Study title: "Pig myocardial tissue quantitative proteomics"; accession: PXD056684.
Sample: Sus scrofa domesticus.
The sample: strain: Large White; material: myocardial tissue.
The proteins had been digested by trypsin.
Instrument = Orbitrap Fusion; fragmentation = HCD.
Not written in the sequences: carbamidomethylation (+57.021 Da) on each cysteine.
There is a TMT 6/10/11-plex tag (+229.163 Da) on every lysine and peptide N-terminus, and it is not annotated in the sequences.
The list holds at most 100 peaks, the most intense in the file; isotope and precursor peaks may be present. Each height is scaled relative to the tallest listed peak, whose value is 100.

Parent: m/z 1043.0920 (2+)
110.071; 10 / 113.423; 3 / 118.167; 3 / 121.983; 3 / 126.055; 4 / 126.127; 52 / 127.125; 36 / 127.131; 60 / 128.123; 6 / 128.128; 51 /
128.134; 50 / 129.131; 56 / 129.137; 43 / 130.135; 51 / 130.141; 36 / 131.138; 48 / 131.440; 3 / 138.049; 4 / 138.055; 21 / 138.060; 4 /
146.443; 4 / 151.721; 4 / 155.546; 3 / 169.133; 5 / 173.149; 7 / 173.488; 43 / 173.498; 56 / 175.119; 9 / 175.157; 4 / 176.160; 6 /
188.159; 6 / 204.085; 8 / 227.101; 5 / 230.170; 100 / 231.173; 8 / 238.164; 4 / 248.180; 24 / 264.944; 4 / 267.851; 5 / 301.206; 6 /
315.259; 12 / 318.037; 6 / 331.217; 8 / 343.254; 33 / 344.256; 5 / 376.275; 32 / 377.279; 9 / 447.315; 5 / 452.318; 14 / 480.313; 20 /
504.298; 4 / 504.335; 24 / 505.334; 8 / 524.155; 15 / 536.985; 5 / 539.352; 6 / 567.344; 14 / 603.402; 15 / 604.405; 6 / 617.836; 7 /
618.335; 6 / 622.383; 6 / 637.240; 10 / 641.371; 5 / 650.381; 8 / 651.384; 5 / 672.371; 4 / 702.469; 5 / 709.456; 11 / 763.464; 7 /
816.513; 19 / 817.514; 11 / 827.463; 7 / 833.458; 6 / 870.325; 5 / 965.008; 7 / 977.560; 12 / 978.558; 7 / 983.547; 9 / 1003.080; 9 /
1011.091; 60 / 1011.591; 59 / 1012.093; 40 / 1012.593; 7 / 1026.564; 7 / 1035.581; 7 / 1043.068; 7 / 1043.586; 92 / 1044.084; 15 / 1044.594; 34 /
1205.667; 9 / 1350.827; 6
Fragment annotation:
ion	m/z
y1 +K	376.275
y2 +Q	504.335
y3 +V	603.402
y4 +V	702.469
y5 +N	816.513
b1 +L	343.254
b2 +H	480.313
b3 +S	567.344
b5 +M[+15.9949]I	827.463
b4-64	650.381
b5-64	763.464
b7-64	977.560
b9-64	1205.667
a1	315.259
a2	452.318
a3	539.352
parent-64^2	1011.091
Imm-H	110.071
cleaved tag	230.170
tag reporter	126.127
tag reporter	127.125
tag reporter	127.131
tag reporter	128.123
tag reporter	128.128
tag reporter	128.134
tag reporter	129.131
tag reporter	129.137
tag reporter	130.135
tag reporter	130.141
tag reporter	131.138
cleaved tag M+1	231.173
b1 M+1	344.256
y1 M+1	377.279
y2 M+1	505.334
y3 M+1	604.405
b4-64 M+1	651.384
y5 M+1	817.514
b7-64 M+1	978.558
parent-64^2 M+1	1011.591
parent-64^2 M+2	1012.093
parent-64^2 M+3	1012.593
Candidate peptides:
#1 LHSM[+15.9949]IVDLDNVVQK - 99%
Formula: C86[13C]8H159N21[15N]2O27S; Theoretical neutral mass: 2084.1706 Da; Intensity explained: 66%; Bonds covered: 9 of 13